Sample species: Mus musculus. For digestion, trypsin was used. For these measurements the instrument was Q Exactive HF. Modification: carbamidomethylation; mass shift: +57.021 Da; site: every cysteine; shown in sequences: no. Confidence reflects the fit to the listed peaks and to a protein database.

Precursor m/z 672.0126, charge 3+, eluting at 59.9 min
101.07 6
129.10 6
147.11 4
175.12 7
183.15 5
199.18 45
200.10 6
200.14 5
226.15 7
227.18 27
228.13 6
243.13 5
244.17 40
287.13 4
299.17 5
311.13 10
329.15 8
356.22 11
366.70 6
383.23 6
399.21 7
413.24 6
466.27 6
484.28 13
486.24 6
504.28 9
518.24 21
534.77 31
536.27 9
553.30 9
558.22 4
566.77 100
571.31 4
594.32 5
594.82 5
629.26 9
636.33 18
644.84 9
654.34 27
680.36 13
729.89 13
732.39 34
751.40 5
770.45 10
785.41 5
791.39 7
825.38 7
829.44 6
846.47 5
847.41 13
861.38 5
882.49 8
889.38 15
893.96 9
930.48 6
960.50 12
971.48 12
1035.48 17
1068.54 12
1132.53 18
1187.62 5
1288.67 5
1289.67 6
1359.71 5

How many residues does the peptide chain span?
19 amino acid residues.

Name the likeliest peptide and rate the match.
TPTLASTPIPPM(ox)SEAPYPK (prob. 0.99)

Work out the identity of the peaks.
147.11 y(1); 244.17 y(2); 504.28 y(4); 791.39 y(7); 1035.48 y(9); 518.24 y(9)^2; 1132.53 y(10); 566.77 y(10)^2; 413.24 b(4); 484.28 b(5); 571.31 b(6); 882.49 b(9); 129.10 y(1)-H2O; 226.15 y(2)-H2O; 971.48 y(9)-CH4SO; 486.24 y(9)-CH4SO^2; 1068.54 y(10)-CH4SO; 534.77 y(10)-CH4SO^2; 466.27 b(5)-H2O; 553.30 b(6)-H2O; 654.34 b(7)-H2O; 751.40 b(8)-H2O; 383.23 internal PTLA; 558.22 internal PPM(ox)SE; 629.26 internal PPM(ox)SEA
Further peaks fit a co-eluting peptide: LLEAQVATGGIIDPVHSHR (3+), giving 175.12 y(1); 227.18 b(2); 356.22 b(3); 399.21 y(3); 536.27 y(4); 732.39 y(6); 847.41 y(7); 960.50 y(8); 1187.62 y(11); 1288.67 y(12); 1359.71 y(13)